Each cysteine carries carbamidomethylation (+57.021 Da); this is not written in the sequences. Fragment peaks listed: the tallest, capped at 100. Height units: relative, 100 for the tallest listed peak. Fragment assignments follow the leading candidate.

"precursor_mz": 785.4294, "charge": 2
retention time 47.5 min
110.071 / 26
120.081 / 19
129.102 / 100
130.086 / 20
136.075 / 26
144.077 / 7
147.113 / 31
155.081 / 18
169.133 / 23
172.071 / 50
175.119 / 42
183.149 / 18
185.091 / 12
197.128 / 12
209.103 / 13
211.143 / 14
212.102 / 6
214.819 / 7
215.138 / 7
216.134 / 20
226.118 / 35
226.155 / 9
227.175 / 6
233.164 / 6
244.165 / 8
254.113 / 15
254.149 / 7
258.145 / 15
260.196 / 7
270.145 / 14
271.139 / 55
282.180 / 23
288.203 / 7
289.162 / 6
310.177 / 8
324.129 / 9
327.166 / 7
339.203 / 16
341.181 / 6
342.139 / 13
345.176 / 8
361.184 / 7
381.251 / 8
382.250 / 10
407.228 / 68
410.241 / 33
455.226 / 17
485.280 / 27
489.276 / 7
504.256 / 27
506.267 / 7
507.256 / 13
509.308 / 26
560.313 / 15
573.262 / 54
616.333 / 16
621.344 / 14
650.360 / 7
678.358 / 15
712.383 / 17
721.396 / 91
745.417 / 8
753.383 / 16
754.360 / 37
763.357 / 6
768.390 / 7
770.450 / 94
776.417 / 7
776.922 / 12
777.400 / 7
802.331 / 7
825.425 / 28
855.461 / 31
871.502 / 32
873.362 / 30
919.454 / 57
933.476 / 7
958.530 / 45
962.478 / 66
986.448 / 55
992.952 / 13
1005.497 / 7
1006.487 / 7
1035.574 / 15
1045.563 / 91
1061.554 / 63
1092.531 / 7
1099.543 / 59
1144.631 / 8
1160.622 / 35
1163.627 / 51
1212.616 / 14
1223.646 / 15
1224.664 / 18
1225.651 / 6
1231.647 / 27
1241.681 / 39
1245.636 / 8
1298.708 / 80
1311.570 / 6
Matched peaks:
y1: 147.113
y2: 310.177
y3: 407.228
y5: 678.358
y6: 825.425
y7: 962.478
y8: 1061.554
y9: 1160.622
y10: 1231.647
y10++: 616.333
y12++: 721.396
b3: 226.118
b4: 339.203
b5: 410.241
b6: 509.308
b11: 1163.627
b13++: 712.383
y1-H2O: 129.102
y1-NH3: 130.086
prec-H2O++: 776.417
prec-NH3++: 776.922
int APL: 282.180
int PLAV: 381.251
immonium H: 110.071
immonium F: 120.081
immonium Y: 136.075
Best match: GAPLAVVHFRDPYK (99%)
Modified residues: none | Elemental formula: C74H112N20O18 | Calculated mass: 1568.8463 Da | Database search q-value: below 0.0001 | Source protein: Large ribosomal subunit protein uL2 (100118050, K7IWL3) | Residues: 55-68 | Species: Nasonia vitripennis | Order taken from the database: G1-A2, R10-D11
Likely co-fragmented peptide: NGSTIILANDPDADR, charge 2, m/z 786.39; its peaks: b2 172.071, y1 175.119, y3 361.184, y5 573.262, y7 802.331, y9 986.448, y10 1099.543, y11 1212.616

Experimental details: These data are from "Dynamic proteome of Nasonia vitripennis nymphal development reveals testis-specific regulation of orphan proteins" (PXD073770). This sample is of Nasonia vitripennis origin. Digestion: trypsin. Tandem mass spectra were obtained on Q Exactive HF.